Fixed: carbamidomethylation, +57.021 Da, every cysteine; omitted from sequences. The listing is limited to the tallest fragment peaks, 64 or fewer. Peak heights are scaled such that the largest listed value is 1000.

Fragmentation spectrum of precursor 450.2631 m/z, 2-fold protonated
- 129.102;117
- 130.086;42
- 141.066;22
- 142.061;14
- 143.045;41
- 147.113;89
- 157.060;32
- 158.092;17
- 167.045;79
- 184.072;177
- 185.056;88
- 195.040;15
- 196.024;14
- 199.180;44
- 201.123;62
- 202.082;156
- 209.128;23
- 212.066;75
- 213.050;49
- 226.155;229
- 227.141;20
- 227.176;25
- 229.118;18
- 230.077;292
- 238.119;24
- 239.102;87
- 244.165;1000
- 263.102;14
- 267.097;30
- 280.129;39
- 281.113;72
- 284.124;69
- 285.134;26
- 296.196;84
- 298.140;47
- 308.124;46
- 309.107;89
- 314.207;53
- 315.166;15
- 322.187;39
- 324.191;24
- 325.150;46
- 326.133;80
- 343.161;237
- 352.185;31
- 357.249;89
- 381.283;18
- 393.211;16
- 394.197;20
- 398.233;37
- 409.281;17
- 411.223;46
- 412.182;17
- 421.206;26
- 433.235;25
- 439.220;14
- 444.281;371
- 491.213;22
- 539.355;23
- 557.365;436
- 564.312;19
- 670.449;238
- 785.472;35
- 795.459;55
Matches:
1) NDLISLPK 99%
Modified residues: none | Chemical formula: C40H70N10O13 | Calculated monoisotopic mass: 898.5124 Da | Cleavages seen: 7 of 7 | Protein's organism: Homo sapiens | Precursor neutral mass: 898.512 Da | Order not fixed by the main ion series: none
Matched peaks:
ion	m/z
y1	147.113
y2	244.165
y3	357.249
y4	444.281
y5	557.365
y6	670.449
y7	785.472
b2	230.077
b3	343.161
y1-H2O	129.102
y1-NH3	130.086
y2-H2O	226.155
y2-NH3	227.141
y5-H2O	539.355
b2-H2O	212.066
b2-NH3	213.050
b3-H2O	325.150
b3-NH3	326.133
b4-NH3	439.220
a2	202.082
a3	315.166
internal-LI-CO	199.180
internal-IS	201.123
internal-LI	227.176
internal-DL	229.118
internal-LIS-H2O	296.196
internal-LIS	314.207

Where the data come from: Sample: Homo sapiens. Fragmentation: HCD.